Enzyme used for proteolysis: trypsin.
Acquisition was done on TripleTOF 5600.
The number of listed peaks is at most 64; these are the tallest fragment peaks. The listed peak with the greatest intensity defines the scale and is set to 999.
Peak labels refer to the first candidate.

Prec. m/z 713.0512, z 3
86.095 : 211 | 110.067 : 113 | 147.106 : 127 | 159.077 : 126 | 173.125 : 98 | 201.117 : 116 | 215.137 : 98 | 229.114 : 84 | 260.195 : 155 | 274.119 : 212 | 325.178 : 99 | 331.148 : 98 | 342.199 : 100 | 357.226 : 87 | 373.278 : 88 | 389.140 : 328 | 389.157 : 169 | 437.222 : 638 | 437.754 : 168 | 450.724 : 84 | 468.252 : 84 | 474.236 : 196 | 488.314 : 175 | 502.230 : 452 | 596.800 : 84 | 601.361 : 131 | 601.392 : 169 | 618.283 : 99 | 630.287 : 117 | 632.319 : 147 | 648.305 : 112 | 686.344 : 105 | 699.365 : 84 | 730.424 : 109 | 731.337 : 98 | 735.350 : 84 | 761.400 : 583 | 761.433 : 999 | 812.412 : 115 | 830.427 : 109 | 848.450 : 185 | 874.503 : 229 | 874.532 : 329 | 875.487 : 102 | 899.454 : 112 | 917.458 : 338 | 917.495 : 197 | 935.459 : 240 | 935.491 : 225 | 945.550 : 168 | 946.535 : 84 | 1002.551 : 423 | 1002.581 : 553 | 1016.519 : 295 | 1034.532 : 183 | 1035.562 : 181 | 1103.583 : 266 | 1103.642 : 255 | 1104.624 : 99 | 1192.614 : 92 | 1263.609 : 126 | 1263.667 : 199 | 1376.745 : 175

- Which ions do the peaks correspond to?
  260.195 [y_2] | 373.278 [y_3] | 488.314 [y_4] | 601.392 [y_5] | 761.433 [y_6] | 874.503 [y_7] | 437.754 [y_7²⁺] | 945.550 [y_8] | 1002.551 [y_9] | 437.222 [b_3] | 761.400 [b_6] | 848.450 [b_7] | 935.459 [b_8] | 1034.532 [b_9] | 1192.614 [b_11] | 596.800 [b_11²⁺] | 1263.667 [b_12] | 632.319 [b_12²⁺] | 1376.745 [b_13] | 830.427 [b_7-H2O] | 917.458 [b_8-H2O] | 1016.519 [b_9-H2O] | 159.077 [int. TG] | 274.119 [int. IC(cam)] | 342.199 [int. LDI] | 502.230 [int. IC(cam)LD] | 86.095 [Imm-L/I]

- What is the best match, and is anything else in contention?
  IWHPNISSVTGAIC(cam)LDILK
Confidence: 99%

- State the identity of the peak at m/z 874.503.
  Ion y_7 is the peak at m/z 874.503: the last 7 residues (ICLDILK), charge 1+.

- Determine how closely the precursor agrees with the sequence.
  Using the theoretical m/z of 713.0540, one obtains an error of -3.9 ppm.